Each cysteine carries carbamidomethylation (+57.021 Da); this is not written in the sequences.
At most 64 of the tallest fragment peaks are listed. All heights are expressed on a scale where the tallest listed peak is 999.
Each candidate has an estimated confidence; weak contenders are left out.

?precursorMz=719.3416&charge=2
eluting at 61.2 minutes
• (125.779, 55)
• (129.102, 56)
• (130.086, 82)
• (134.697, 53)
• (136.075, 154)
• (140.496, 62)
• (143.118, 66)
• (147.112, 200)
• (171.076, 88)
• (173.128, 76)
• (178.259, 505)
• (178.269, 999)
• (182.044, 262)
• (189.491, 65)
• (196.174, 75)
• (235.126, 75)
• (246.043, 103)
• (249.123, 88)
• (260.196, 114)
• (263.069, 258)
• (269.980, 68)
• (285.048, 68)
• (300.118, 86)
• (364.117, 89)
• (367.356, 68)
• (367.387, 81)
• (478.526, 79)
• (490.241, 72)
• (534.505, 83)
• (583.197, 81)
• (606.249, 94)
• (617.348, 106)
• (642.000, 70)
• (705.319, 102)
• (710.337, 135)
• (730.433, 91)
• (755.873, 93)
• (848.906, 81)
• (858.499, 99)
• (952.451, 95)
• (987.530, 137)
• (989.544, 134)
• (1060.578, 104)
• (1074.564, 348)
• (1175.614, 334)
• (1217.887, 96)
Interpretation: DM[Oxidation]TSEQLDEILK, probability 99%
PTMs: oxidation on M2 | Mass error: -1.3 ppm | Share of listed intensity explained: 34% | Backbone bonds with an ion: 8 of 11 | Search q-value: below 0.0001 | Protein: Sodium/potassium-transporting ATPase subunit alpha (ATP1A2, A0A096ML67) | Observed mass: 1436.669 Da | Order not shown by the fragments: D1-M2, D8-I10
Peaks accounted for: 147.112 = y1 +K; 260.196 = y2 +L; 617.348 = y5 +DEI; 730.433 = y6 +L; 858.499 = y7 +Q; 987.530 = y8 +E; 1074.564 = y9 +S; 1175.614 = y10 +T; 263.069 = b2 +DM[Oxidation]; 364.117 = b3 +T; 129.102 = y1-H2O; 130.086 = y1-NH3; 300.118 = b3-CH4SO; 710.337 = prec-H2O++

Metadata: Recorded for this sample: organism: Papio (baboon). Digestion was done with trypsin. The peptide ions were fragmented by HCD; the mass spectrometer was Orbitrap Fusion Lumos.